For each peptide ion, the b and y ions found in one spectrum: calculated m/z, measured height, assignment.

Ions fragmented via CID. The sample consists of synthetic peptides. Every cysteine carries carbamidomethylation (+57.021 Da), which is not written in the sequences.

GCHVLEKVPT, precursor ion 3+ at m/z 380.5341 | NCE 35
- 120.066 (8) y1
- 178.063 (1) b3++
- 217.118 (25) y2
- 218.059 (10) b2
- 227.597 (3) b4++
- 284.139 (100) b5++
- 287.166 (2) y5++
- 316.187 (6) y3
- 343.708 (12) y6++
- 348.660 (24) b6++
- 355.118 (12) b3
- 393.242 (3) y7++
- 412.708 (8) b7++
- 444.282 (23) y4
- 454.187 (30) b4
- 461.771 (35) y8++
- 462.242 (63) b8++
- 510.768 (44) b9++
- 541.787 (7) y9++
- 567.271 (12) b5
- 573.324 (82) y5
- 686.408 (5) y6
- 696.313 (4) b6
- 785.477 (1) y7
- 824.408 (2) b7
- 922.536 (1) y8
- 923.477 (3) b8

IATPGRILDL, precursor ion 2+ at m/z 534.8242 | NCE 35
- 185.128 (12) b2
- 247.129 (10) y2
- 286.176 (30) b3
- 355.221 (1) b7++
- 360.213 (2) y3
- 383.229 (1) b4
- 392.240 (35) y7++
- 411.763 (3) b8++
- 440.250 (2) b5
- 442.764 (100) y8++
- 469.277 (32) b9++
- 473.297 (2) y4
- 478.282 (7) y9++
- 596.352 (3) b6
- 629.398 (1) y5
- 686.420 (4) y6
- 709.436 (3) b7
- 783.472 (84) y7
- 822.520 (20) b8
- 884.520 (34) y8
- 937.547 (4) b9
- 955.557 (4) y9

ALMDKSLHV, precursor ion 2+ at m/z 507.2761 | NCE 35
- 185.128 (15) b2
- 228.134 (2) y4++
- 255.145 (8) y2
- 280.149 (1) b5++
- 292.182 (1) y5++
- 316.169 (2) b3
- 368.229 (3) y3
- 380.207 (1) b7++
- 415.215 (47) y7++
- 431.196 (9) b4
- 448.737 (100) b8++
- 455.261 (7) y4
- 559.291 (3) b5
- 583.356 (12) y5
- 646.323 (2) b6
- 698.383 (18) y6
- 759.407 (8) b7
- 829.424 (31) y7
- 896.466 (8) b8
- 942.508 (1) y8

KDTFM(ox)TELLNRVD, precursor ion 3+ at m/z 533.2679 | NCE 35
- 173.092 (1) b3++
- 195.111 (1) y3++
- 233.113 (7) y2
- 244.129 (2) b2
- 252.132 (1) y4++
- 308.674 (10) y5++
- 320.144 (2) b5++
- 345.177 (1) b3
- 365.216 (14) y6++
- 370.668 (2) b6++
- 389.214 (6) y3
- 435.189 (22) b7++
- 480.261 (41) y8++
- 491.731 (27) b8++
- 492.245 (20) b4
- 503.257 (58) y4
- 548.273 (37) b9++
- 553.779 (1) y9++
- 605.295 (7) b10++
- 616.341 (45) y5
- 627.313 (2) y10++
- 639.281 (4) b5
- 677.837 (4) y11++
- 683.345 (75) b11++
- 729.425 (23) y6
- 732.879 (100) b12++
- 735.351 (6) y12++
- 740.328 (3) b6
- 858.468 (1) y7
- 869.371 (14) b7
- 959.516 (1) y8
- 982.455 (9) b8
- 1095.539 (1) b9

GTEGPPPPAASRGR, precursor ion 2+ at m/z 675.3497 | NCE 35
- 232.140 (2) y2
- 288.119 (1) b3
- 345.140 (1) b4
- 357.704 (1) y7++
- 388.242 (1) y3
- 406.230 (6) y8++
- 442.193 (1) b5
- 454.757 (10) y9++
- 475.274 (2) y4
- 503.283 (13) y10++
- 531.794 (100) y11++
- 539.246 (2) b6
- 546.311 (2) y5
- 588.294 (1) b13++
- 596.315 (5) y12++
- 617.348 (3) y6
- 636.299 (11) b7
- 646.839 (3) y13++
- 714.401 (4) y7
- 733.352 (1) b8
- 804.389 (1) b9
- 811.453 (12) y8
- 875.426 (1) b10
- 908.506 (10) y9
- 962.458 (1) b11
- 1005.559 (2) y10
- 1062.580 (1) y11
- 1118.559 (2) b12
- 1175.580 (2) b13
- 1191.623 (1) y12

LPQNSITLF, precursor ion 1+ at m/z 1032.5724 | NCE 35
- 339.203 (2) b3
- 380.218 (6) y3
- 453.246 (13) b4
- 493.302 (8) y4
- 540.278 (20) b5
- 580.334 (3) y5
- 653.362 (34) b6
- 694.377 (2) y6
- 754.409 (40) b7
- 822.436 (13) y7
- 867.493 (100) b8
- 919.488 (20) y8

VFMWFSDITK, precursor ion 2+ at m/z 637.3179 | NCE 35
- 247.144 (29) b2
- 248.160 (5) y2
- 282.155 (1) y5++
- 361.245 (2) y3
- 378.185 (14) b3
- 448.729 (1) y7++
- 476.271 (8) y4
- 514.250 (35) y8++
- 563.304 (22) y5
- 564.264 (21) b4
- 587.784 (7) y9++
- 710.372 (56) y6
- 711.332 (21) b5
- 798.364 (4) b6
- 896.451 (74) y7
- 913.391 (3) b7
- 1026.475 (6) b8
- 1027.492 (100) y8
- 1127.523 (3) b9
- 1174.560 (5) y9

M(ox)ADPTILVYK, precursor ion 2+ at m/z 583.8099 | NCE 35
- 219.080 (24) b2
- 310.176 (15) y2
- 334.107 (29) b3
- 409.245 (10) y3
- 417.260 (7) y7++
- 431.159 (1) b4
- 474.774 (2) y8++
- 522.329 (14) y4
- 532.207 (1) b5
- 635.413 (2) y5
- 645.291 (5) b6
- 736.460 (2) y6
- 758.375 (7) b7
- 833.513 (100) y7
- 857.444 (16) b8
- 948.540 (43) y8
- 1019.577 (5) y9
- 1020.507 (4) b9

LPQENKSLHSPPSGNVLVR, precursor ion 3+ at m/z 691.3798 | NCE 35
- 211.144 (2) b2
- 243.674 (2) y4++
- 274.187 (2) y2
- 329.206 (1) y6++
- 339.203 (2) b3
- 387.271 (1) y3
- 399.211 (2) b7++
- 421.248 (9) y8++
- 468.245 (7) b4
- 469.775 (100) y9++
- 486.340 (2) y4
- 513.291 (9) y10++
- 524.283 (16) b9++
- 567.799 (35) b10++
- 581.820 (2) y11++
- 582.288 (4) b5
- 600.383 (6) y5
- 616.325 (15) b11++
- 638.362 (5) y12++
- 657.404 (10) y6
- 664.852 (15) b12++
- 681.878 (19) y13++
- 708.367 (3) b13++
- 710.383 (3) b6
- 736.878 (4) b14++
- 744.436 (6) y7
- 793.900 (2) b15++
- 797.415 (2) b7
- 802.947 (2) y15++
- 841.489 (18) y8
- 843.434 (5) b16++
- 867.468 (4) y16++
- 910.499 (4) b8
- 931.498 (11) y17++
- 938.542 (36) y9
- 949.510 (5) b18++
- 1025.574 (13) y10
- 1047.558 (9) b9
- 1134.590 (24) b10
- 1231.643 (1) b11
- 1275.717 (1) y12
- 1362.749 (1) y13

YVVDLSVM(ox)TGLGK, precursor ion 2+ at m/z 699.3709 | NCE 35
- 204.134 (5) y2
- 263.139 (29) b2
- 317.218 (9) y3
- 361.199 (1) y7++
- 362.207 (12) b3
- 374.240 (9) y4
- 461.257 (3) y9++
- 475.287 (22) y5
- 477.234 (15) b4
- 518.771 (1) y10++
- 568.305 (37) y11++
- 590.318 (34) b5
- 617.839 (2) y12++
- 622.323 (36) y6
- 677.350 (20) b6
- 721.391 (32) y7
- 776.419 (5) b7
- 808.423 (100) y8
- 921.507 (28) y9
- 923.454 (13) b8
- 1024.502 (5) b9
- 1036.534 (61) y10
- 1081.523 (7) b10
- 1135.603 (81) y11
- 1194.608 (23) b11
- 1234.671 (2) y12
- 1251.629 (5) b12

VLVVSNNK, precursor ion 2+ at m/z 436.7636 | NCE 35
- 147.113 (1) y1
- 213.160 (61) b2
- 261.156 (4) y2
- 281.153 (1) y5++
- 312.228 (33) b3
- 330.687 (10) y6++
- 375.199 (7) y3
- 387.229 (6) y7++
- 411.297 (20) b4
- 462.231 (30) y4
- 498.329 (6) b5
- 561.299 (44) y5
- 612.372 (1) b6
- 660.367 (100) y6
- 726.414 (2) b7
- 773.452 (4) y7

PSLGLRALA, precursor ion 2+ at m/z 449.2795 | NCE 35
- 185.092 (38) b2
- 203.139 (3) y2
- 272.184 (1) y5++
- 274.176 (1) y3
- 298.176 (11) b3
- 300.695 (1) y6++
- 312.695 (8) b6++
- 348.214 (16) b7++
- 355.198 (8) b4
- 357.237 (8) y7++
- 400.753 (1) y8++
- 404.756 (99) b8++
- 430.277 (19) y4
- 468.282 (5) b5
- 543.361 (19) y5
- 600.383 (100) y6
- 624.383 (11) b6
- 695.420 (19) b7
- 713.467 (94) y7
- 800.499 (46) y8
- 808.504 (5) b8

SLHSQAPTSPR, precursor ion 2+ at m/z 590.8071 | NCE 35
- 175.119 (1) y1
- 201.123 (1) b2
- 272.172 (5) y2
- 277.140 (1) b5++
- 279.156 (1) y5++
- 338.182 (14) b3
- 359.204 (3) y3
- 378.704 (1) y7++
- 422.220 (1) y8++
- 425.214 (8) b4
- 455.225 (1) b9++
- 460.251 (2) y4
- 490.749 (100) y9++
- 547.291 (3) y10++
- 553.273 (11) b5
- 557.304 (37) y5
- 624.310 (23) b6
- 628.341 (26) y6
- 721.363 (1) b7
- 756.400 (18) y7
- 822.410 (2) b8
- 843.432 (48) y8
- 909.442 (4) b9
- 980.491 (3) y9
- 1006.495 (1) b10